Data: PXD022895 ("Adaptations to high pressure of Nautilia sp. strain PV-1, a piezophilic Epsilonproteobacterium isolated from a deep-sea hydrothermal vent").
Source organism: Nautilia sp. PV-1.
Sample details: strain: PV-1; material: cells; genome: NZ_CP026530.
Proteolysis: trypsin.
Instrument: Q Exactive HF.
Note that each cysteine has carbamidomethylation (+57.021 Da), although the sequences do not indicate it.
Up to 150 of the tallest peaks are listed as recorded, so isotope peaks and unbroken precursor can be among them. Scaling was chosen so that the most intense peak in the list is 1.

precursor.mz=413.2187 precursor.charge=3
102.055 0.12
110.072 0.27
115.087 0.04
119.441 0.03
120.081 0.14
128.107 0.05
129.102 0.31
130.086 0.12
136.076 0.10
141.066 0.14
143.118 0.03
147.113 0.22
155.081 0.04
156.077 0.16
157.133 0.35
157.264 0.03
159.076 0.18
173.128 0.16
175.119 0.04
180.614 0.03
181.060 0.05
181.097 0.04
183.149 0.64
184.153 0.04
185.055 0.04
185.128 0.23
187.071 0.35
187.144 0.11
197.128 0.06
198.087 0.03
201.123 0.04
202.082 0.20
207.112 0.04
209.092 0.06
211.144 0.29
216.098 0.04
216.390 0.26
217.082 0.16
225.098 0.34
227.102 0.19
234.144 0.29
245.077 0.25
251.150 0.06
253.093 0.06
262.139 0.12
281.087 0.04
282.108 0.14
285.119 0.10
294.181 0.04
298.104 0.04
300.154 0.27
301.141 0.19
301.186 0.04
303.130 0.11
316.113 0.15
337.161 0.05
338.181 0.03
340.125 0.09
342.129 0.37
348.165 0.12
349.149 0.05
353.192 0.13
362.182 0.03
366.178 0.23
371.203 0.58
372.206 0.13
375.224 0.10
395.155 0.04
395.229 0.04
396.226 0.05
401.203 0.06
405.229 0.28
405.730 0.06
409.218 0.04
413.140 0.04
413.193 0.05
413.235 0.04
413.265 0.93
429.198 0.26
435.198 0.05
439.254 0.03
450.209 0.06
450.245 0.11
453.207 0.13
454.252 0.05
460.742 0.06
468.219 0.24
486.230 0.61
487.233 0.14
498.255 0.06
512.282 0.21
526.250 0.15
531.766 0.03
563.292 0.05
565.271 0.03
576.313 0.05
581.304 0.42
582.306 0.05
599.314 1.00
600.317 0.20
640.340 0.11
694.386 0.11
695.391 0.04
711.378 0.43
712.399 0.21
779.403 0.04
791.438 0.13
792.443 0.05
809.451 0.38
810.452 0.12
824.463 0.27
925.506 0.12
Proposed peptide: IADEPILDHSK (0.99)
Mods: none
Chemical formula: C54H88N14O19
Mass error: -0.6 ppm
Order taken from the database: I1-A2
Fragment assignments: 599.314: y5 | 183.149: int(PI-CO) | 486.230: y4 | 371.203: y3 | 581.304: y5-H2O | 809.451: y7 | 342.129: int(DEP) | 157.133: a2 | 187.071: int(AD) | 225.098: int(HS) | 129.102: y1-H2O | 211.144: int(PI) | 234.144: y2 | 405.229: y7^2+ | 110.072: imm. H | 300.154: b3 | 429.198: b4 | 245.077: int(DE) | 468.219: y4-H2O | 366.178: int(LDH) | 185.128: b2 | 147.113: y1 | 712.399: y6 | 600.317: y5 isotope | 227.102: int(EP) | 159.076: int(AD-CO) | 217.082: int(DE-CO) | 316.113: int(ADE) | 526.250: b5 | 487.233: y4 isotope | 791.438: y7-H2O | 372.206: y3 isotope | 353.192: y3-H2O | 453.207: int(LDHS) | 130.086: y1-NH3 | 102.055: imm. E | 810.452: y7 isotope | 694.386: y6-H2O | 340.125: int(DHS) | 253.093: int(DH) | 401.203: a4 | 405.730: y7^2+ isotope | 498.255: a5 | 209.092: int(EP-H2O) | 460.742: y8-H2O^2+ | 792.443: y7-H2O isotope | 576.313: int(PILDH) | 396.226: y7-H2O^2+ | 582.306: y5-H2O isotope | 184.153: int(PI-CO) isotope | 695.391: y6-H2O isotope | 298.104: int(ADE-H2O) | 439.254: int(PILD)